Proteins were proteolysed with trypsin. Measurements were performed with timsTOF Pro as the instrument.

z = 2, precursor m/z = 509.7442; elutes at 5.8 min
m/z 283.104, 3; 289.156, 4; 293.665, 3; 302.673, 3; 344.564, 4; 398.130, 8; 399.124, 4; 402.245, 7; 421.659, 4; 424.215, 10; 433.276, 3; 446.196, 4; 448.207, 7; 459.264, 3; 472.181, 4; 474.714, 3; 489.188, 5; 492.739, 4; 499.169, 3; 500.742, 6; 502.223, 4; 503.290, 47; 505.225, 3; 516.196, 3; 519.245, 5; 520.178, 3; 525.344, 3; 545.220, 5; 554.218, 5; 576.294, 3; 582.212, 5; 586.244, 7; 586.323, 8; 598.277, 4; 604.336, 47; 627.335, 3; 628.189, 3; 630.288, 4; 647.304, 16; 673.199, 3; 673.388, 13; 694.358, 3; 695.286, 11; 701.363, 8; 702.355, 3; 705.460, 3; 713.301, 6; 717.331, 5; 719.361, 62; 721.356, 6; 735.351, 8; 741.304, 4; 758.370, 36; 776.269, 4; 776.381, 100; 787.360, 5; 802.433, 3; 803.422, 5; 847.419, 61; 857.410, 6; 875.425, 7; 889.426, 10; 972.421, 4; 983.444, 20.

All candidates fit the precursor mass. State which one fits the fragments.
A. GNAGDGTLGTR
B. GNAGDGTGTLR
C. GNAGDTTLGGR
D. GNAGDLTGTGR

Final answer: C, GNAGDTTLGGR.

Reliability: 99%
Peak labels: b4-NH3 at 283.104, y3 at 289.156, y6-H2O^2+ at 293.665, y6^2+ at 302.673, b5-NH3 at 398.130, y4 at 402.245, y9^2+ at 424.215, b6-NH3 at 499.169, p-H2O^2+ at 500.742, y5 at 503.290, b6 at 516.196, y6-H2O at 586.323, y6 at 604.336, y7-H2O at 701.363, b8-NH3 at 713.301, y7 at 719.361, y8-H2O at 758.370, y8 at 776.381, b9 at 787.360, y9 at 847.419
Likely interfering peptide: MIEQAGSER [z=2] - y5 at 519.245, b6 at 630.288, y6 at 647.304, y8 at 889.426